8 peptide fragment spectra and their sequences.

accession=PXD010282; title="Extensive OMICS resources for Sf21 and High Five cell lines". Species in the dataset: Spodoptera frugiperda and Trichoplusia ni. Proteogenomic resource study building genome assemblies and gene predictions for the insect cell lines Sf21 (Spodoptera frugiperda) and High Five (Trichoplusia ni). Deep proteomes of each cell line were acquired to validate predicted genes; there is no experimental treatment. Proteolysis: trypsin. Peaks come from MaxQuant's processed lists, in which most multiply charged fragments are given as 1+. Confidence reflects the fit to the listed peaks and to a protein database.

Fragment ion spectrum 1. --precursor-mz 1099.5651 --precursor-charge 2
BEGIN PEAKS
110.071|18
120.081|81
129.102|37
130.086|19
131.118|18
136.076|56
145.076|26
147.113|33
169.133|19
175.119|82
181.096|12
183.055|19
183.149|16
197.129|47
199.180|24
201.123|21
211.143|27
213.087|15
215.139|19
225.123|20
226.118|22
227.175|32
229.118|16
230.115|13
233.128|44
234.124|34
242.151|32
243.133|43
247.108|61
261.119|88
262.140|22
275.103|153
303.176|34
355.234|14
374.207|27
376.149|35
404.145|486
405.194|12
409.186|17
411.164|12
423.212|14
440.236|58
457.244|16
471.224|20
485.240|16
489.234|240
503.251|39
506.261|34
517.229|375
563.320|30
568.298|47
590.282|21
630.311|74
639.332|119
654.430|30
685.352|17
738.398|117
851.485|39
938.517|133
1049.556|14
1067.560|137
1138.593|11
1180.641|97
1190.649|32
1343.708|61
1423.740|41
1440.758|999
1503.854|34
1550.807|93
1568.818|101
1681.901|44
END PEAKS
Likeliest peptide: (pyro)-QYEILQPYLESIVAQHQR [99%]
Peak assignments: y1 175.119; y2 303.176; y3 440.236; y4 568.298; y5 639.332; y6 738.398; y7 851.485; y8 938.517; y9 1067.560; y10 1180.641; y11 1343.708; y12 1440.758; y13 1568.818; y14 1681.901; b2 275.103; b3 404.145; b4 517.229; b5 630.311; y3-NH3 423.212; y9-H2O 1049.556; y12-NH3 1423.740; y13-H2O 1550.807; a2 247.108; a3 376.149; a4 489.234; int IL-CO 199.180; int SI 201.123; int EI-CO 215.139; int EI-H2O 225.123; int QP 226.118; int IL 227.175; int LQ 242.151; int EI 243.133; int ILQ 355.234; int PYL 374.207; int PYLE 503.251; int PYLES 590.282; immonium H 110.071; immonium Y 136.076

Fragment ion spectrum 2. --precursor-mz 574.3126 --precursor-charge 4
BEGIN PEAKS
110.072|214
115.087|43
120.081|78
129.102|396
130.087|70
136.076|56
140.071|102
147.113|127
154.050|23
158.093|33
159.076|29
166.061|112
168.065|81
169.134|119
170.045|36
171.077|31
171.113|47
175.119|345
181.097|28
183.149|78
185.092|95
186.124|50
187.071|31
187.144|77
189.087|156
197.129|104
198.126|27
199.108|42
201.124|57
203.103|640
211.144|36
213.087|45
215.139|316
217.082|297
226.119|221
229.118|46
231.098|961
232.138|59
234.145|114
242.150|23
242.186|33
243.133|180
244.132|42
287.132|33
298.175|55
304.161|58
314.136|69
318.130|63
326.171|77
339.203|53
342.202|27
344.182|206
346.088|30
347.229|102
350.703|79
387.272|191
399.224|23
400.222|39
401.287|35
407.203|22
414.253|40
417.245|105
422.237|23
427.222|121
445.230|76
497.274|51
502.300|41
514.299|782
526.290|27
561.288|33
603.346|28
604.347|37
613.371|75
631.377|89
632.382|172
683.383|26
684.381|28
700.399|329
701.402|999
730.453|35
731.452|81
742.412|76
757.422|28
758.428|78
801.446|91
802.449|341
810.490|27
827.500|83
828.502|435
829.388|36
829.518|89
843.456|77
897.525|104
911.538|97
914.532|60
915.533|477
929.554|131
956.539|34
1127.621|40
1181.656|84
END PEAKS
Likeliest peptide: IEIKDDDVGKPQITEVPIER [99%]
Peak assignments: y1 175.119; y2 304.161; y3 417.245; y4 514.299; y5 613.371; y6 742.412; y7 843.456; y7^2 422.237; y8 956.539; y10 1181.656; b2 243.133; b7 829.388; b15^3 561.288; y1-NH3 158.093; y2-NH3 287.132; y3-NH3 400.222; y4-NH3 497.274; b4-NH3^2 234.145; a2 215.139; int EVP 326.171; int PQI 339.203; int ITE 344.182; int DDD 346.088; int TEVP 427.222

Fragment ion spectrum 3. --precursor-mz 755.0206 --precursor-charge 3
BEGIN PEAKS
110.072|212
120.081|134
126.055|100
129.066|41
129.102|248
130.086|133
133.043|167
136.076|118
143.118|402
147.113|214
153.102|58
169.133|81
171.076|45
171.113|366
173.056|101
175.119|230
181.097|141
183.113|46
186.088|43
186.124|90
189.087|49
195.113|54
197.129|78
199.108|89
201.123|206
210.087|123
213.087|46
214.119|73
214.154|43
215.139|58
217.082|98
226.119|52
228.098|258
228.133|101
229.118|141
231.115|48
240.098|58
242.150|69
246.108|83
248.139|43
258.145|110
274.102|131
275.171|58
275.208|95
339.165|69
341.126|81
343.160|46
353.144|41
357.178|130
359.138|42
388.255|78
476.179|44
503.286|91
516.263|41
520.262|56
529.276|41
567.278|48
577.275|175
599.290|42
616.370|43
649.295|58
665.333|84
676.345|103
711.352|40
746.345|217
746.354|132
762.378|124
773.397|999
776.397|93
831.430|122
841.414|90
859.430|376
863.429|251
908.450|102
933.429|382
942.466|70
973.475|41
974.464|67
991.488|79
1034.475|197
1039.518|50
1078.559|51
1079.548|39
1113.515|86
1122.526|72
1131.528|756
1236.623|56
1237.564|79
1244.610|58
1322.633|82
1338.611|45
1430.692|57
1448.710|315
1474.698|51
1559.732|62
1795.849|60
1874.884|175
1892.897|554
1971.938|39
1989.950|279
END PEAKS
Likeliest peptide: DGTPPPSHTELPTC(cam)PVC(cam)LER [99%]
Peak assignments: y1 175.119; y4 577.275; y5 676.345; y6 773.397; y7 933.429; y8 1034.475; y9 1131.528; y10 1244.610; y12 1474.698; y15 1795.849; y16 1892.897; y17 1989.950; b2 173.056; b3 274.102; y9-H2O 1113.515; y16-H2O 1874.884; y17-H2O 1971.938; b4-H2O 353.144; a3 246.108; int PTC(cam)-H2O 341.126; int PTC(cam) 359.138; int PPSHTE 649.295; immonium H 110.072; immonium C(cam) 133.043

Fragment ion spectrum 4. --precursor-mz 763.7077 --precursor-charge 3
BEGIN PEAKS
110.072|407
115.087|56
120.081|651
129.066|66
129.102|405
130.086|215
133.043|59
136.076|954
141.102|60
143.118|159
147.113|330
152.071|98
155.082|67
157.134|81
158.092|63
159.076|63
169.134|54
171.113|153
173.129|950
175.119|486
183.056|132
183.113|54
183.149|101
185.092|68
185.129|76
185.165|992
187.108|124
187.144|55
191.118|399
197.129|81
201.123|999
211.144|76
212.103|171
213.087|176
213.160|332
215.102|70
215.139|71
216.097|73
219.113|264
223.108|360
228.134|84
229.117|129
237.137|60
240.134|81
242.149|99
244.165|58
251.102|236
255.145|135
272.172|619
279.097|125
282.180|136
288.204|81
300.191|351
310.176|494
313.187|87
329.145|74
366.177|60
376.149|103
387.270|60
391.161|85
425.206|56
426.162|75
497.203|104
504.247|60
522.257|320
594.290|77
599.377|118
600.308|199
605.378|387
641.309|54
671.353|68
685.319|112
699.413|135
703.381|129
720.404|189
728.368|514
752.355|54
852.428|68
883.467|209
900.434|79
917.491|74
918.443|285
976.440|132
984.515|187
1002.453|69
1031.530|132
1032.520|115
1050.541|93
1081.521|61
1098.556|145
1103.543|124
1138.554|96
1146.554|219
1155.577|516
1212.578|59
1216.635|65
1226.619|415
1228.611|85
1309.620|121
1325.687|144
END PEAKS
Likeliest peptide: LVSYGTVDLEHVYQYPDYK [99%]
Peak assignments: y1 147.113; y2 310.176; y3 425.206; y4 522.257; y5 685.319; y7 976.440; y9 1212.578; b2 213.160; b3 300.191; y1-H2O 129.102; y1-NH3 130.086; y4-H2O 504.247; b3-H2O 282.180; a2 185.165; int EHV 366.177; int YPD 376.149; immonium H 110.072; immonium Y 136.076

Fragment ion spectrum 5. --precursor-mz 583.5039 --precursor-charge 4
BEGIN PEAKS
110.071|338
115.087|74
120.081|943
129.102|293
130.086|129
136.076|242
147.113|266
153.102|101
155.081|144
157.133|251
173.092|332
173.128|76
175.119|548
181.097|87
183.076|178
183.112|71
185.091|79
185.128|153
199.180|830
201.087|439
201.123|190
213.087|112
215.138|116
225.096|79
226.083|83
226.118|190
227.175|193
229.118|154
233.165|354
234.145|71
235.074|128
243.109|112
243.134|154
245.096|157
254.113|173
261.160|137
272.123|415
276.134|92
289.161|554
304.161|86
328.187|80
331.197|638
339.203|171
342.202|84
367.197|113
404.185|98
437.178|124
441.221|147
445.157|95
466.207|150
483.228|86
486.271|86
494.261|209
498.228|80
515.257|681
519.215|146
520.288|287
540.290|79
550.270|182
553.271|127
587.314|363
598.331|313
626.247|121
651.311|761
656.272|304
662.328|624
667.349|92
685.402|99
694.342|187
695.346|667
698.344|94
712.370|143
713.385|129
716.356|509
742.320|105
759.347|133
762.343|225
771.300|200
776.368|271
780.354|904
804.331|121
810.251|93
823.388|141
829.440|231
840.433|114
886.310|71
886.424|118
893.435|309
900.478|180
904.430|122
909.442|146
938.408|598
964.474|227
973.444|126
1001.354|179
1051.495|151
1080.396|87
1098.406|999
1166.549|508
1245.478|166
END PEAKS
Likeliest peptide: KRDDPM(ox)VDLFPDDDHDDNR [99%]
Peak assignments: y1 175.119; y2 289.161; y3 404.185; y4 519.215; y5 656.272; y6 771.300; y8 1001.354; y9 1098.406; y10 1245.478; b4 515.257; b6 759.347; b8 973.444; y9-H2O 1080.396; b4-NH3 498.228; b6-CH4SO 695.346; b6-NH3 742.320; b8-CH4SO 909.442; int VDL 328.187; immonium H 110.071; immonium F 120.081

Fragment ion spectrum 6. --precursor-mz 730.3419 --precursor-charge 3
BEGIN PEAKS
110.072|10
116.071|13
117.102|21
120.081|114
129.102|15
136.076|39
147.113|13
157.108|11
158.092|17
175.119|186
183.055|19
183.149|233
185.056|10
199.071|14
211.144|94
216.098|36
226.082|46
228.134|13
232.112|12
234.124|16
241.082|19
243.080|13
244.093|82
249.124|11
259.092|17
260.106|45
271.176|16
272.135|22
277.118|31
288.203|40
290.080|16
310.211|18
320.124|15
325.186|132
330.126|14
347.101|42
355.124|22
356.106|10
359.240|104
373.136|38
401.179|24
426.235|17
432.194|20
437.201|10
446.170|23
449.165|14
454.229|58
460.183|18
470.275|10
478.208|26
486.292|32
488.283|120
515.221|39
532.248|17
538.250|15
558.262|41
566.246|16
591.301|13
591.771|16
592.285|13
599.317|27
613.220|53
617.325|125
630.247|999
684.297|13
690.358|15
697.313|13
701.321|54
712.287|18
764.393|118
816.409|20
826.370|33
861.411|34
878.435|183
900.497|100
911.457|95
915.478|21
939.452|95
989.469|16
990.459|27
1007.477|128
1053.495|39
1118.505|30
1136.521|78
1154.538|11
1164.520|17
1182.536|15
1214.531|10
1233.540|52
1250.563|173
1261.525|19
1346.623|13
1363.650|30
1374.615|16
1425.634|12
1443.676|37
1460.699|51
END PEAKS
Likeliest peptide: RDENDVPINEENFEEAIR [99%]
Peak assignments: y1 175.119; y2 288.203; y3 359.240; y4 488.283; y5 617.325; y6 764.393; y7 878.435; y8 1007.477; y9 1136.521; y10 1250.563; y11 1363.650; y12 1460.699; b2 272.135; b3 401.179; b4 515.221; b5 630.247; b7 826.370; b8 939.452; b9 1053.495; b10 1182.536; b10^2 591.771; b12 1425.634; y1-H2O 157.108; y1-NH3 158.092; y2-NH3 271.176; y4-H2O 470.275; y5-H2O 599.317; y7-NH3 861.411; y8-H2O 989.469; y8-NH3 990.459; y9-H2O 1118.505; y10-NH3 1233.540; y11-NH3 1346.623; y12-NH3 1443.676; b5-NH3 613.220; b6-NH3 712.287; b10-H2O 1164.520; a8 911.457; a10 1154.538; int PI-CO 183.149; int PI 211.144; int EN-CO 216.098; int EN-H2O 226.082; int IN 228.134; int EE-H2O 241.082; int EN 244.093; int FE-CO 249.124; int EE 259.092; int FE 277.118; int VPI 310.211; int PIN 325.186; int EEA 330.126; int NEE-H2O 355.124; int NEE 373.136; int PINE 454.229; int PINEEN 697.313; immonium F 120.081

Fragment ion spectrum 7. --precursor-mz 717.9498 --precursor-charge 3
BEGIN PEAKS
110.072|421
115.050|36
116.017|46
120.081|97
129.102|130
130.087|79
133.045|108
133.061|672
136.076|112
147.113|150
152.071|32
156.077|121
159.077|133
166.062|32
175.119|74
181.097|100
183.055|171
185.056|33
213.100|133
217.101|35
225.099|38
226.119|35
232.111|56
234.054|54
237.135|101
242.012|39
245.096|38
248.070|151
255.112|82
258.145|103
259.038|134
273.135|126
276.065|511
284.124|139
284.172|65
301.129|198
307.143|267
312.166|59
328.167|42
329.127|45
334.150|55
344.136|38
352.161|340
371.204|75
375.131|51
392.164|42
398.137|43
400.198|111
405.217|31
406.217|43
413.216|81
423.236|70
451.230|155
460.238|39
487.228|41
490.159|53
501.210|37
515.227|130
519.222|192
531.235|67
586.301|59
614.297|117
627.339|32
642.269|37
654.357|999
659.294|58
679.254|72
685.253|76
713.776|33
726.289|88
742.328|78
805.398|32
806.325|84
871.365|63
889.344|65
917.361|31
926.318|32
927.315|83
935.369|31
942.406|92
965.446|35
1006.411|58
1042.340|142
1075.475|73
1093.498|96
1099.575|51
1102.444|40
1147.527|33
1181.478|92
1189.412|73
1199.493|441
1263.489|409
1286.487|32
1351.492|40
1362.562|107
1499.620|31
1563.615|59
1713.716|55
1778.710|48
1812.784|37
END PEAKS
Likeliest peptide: DC(cam)VDVHYPC(cam)AEM(ox)QC(cam)SHK [99%]
Peak assignments: y1 147.113; y2 284.172; y3 371.204; y4 531.235; y5 659.294; y6 806.325; y7 935.369; y8 1006.411; y10 1263.489; y11^2 713.776; y12 1563.615; b2 276.065; b3 375.131; b4 490.159; b6 726.289; b7 889.344; y1-H2O 129.102; y1-NH3 130.087; y5-NH3 642.269; y6-CH4SO 742.328; y7-H2O 917.361; y8-CH4SO 942.406; y9-CH4SO 1102.444; y10-CH4SO 1199.493; y11-CH4SO 1362.562; y12-CH4SO 1499.620; y14-CH4SO 1713.716; y15-CH4SO 1812.784; b15-NH3^2 926.318; a2 248.070; int PC(cam)A 329.127; int DVH 352.161; int VHY 400.198; int VDVH 451.230; int DVHY 515.227; immonium H 110.072; immonium C(cam) 133.045; immonium Y 136.076

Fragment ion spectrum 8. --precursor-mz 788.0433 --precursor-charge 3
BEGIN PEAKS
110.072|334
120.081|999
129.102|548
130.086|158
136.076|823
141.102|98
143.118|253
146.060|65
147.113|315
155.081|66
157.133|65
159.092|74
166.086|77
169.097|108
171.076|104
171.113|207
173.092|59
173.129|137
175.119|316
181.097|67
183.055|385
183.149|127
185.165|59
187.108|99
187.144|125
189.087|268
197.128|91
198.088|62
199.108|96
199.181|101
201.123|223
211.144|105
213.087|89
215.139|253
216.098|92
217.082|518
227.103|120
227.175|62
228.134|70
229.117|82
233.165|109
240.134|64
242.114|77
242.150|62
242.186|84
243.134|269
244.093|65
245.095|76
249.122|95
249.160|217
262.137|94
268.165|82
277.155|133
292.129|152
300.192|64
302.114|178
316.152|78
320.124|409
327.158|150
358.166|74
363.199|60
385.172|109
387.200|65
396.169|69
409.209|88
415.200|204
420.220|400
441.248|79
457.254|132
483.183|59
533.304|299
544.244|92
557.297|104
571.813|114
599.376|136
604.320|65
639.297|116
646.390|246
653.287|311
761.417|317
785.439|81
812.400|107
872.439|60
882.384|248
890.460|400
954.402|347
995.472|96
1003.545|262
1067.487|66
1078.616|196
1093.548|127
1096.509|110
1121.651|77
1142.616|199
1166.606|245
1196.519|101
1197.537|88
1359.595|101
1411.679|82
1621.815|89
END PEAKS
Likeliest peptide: AVSEHEPGM(ox)LEYLEDIIGTSR [99%]
Peak assignments: y1 175.119; y3 363.199; y4 420.220; y5 533.304; y6 646.390; y7 761.417; y8 890.460; y9 1003.545; y10 1166.606; y19^2 1096.509; b2 171.113; b6 653.287; b9 954.402; b10 1067.487; b11 1196.519; b12 1359.595; y8-H2O 872.439; b3-H2O 240.134; a2 143.118; int VSE 316.152; int PGM(ox)L 415.200; int SEHE 483.183; int PGM(ox)LE 544.244; immonium H 110.072; immonium Y 136.076